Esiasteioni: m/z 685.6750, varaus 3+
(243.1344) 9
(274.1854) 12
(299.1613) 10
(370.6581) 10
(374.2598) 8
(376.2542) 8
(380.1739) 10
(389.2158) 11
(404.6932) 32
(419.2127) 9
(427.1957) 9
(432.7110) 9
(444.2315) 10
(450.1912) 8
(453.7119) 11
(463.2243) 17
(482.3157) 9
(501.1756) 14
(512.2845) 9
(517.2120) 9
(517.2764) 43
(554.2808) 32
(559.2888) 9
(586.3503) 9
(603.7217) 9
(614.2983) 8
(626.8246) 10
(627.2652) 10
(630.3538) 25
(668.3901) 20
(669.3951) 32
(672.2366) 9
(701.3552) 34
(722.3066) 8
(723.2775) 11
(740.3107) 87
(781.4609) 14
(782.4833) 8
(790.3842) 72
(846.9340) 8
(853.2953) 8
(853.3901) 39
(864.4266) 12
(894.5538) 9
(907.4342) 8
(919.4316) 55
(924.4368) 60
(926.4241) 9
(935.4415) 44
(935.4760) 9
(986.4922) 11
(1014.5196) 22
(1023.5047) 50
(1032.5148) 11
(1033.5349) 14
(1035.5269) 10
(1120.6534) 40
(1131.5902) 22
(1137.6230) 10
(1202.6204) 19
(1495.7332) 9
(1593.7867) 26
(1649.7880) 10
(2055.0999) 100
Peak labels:
243.1344: int(LE)
274.1854: y(2)
370.6581: b(6)++
389.2158: y(3)
427.1957: b(7)++
453.7119: b(8)-H2O++
517.2764: y(4)
630.3538: y(5)
722.3066: b(6)-H2O
723.2775: b(6)-NH3
740.3107: b(6)
790.3842: y(6)
853.3901: b(7)
919.4316: y(7)
924.4368: b(8)
1014.5196: y(8)-H2O
1023.5047: b(9)
1032.5148: y(8)
1131.5902: y(9)
1202.6204: y(10)
1649.7880: b(14)-NH3
Peptide call: HTWSNNLAVLEC(+57.02)LQDVR - 99%
Elemental formula: C88H139N27O28S
Calculated monoisotopic mass: 2054.0004 Da
Precursor mass error: +1.4 ppm
Intensity explained: 46%
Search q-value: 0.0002
Source protein: Golgi apparatus protein 1 (GLG1, Q92896)
Location: 129-145
Protein's organism: Homo sapiens
Neutral mass: 2054.003 Da
Residues the ladder does not order: H1-N6, V16-R17

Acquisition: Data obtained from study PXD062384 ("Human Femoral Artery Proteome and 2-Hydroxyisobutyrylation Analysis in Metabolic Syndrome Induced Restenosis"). Species sampled: Homo sapiens. The proteins had been digested by trypsin. Recorded on timsTOF Pro. Fragment peaks have been charge-reduced to 1+ wherever their charge could be determined.